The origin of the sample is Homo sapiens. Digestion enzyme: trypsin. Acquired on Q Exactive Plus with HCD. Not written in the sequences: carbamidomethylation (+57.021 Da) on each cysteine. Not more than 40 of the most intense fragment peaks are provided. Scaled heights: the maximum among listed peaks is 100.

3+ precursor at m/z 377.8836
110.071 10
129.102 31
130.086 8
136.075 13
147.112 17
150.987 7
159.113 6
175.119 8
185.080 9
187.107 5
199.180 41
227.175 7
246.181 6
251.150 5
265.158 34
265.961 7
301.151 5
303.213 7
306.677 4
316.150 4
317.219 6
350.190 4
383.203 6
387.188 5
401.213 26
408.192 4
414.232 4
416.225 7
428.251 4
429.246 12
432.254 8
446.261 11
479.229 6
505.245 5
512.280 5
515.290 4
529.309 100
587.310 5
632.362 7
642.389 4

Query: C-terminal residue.
It is lysine (K).

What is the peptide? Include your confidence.
- KTQAASVEAVK	secure, 99%

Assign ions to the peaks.
129.102 [y1-H2O]; 130.086 [y1-NH3]; 147.112 [y1]; 159.113 [y3(2+)]; 246.181 [y2]; 317.219 [y3]; 428.251 [y4-H2O]; 429.246 [b4]; 446.261 [y4]; 587.310 [b6]; 632.362 [y6]

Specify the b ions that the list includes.
b4 and b6.

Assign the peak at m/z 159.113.
m/z 159.113 is y3(2+): the last 3 residues (AVK), charge 2+.

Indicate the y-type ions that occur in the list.
y1, y2, y3, y4 and y6.

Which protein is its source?
DNA polymerase delta subunit 2 (POLD2, P49005), residues 267 to 277.